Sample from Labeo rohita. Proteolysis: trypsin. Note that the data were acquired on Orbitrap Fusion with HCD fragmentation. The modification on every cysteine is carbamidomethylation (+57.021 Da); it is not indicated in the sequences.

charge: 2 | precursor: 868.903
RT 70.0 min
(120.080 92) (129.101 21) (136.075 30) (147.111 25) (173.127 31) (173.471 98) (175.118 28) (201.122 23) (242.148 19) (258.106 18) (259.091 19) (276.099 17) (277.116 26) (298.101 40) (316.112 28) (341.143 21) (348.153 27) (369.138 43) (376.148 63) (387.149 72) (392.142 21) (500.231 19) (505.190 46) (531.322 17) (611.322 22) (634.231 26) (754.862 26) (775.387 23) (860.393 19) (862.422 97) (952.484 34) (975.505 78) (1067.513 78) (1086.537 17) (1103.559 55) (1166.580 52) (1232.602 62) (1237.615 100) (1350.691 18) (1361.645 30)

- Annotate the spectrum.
  y1 +R: 175.118
y4 +EKV: 531.322
y6 +DE: 775.387
y7 +S: 862.422
y8 +L: 975.505
y9 +Q: 1103.559
y10 +E: 1232.602
y11 +E: 1361.645
y12^2 +F: 754.862
b3 +(+42.01)-ADF: 376.148
b4 +E: 505.190
b5 +E: 634.231
y9-NH3: 1086.537
a3: 348.153
internal LS-CO: 173.127
internal LS: 201.122
internal QL: 242.148
internal EQ: 258.106
internal EE: 259.091
internal FE: 277.116
internal DFE: 392.142
imm F: 120.080

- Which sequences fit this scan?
  (+42.01)-ADFEEQLSDEEKVR
Chance of being right: 0.99
Likely co-fragmented peptide: EADAIAVDGGQVYMAVK, 2+, precursor 868.93. Ions: y1 147.111, b3 316.112, b4 387.149, b5 500.231, y5 611.322, y9 952.484, y10 1067.513, y11 1166.580, y12 1237.615, y13 1350.691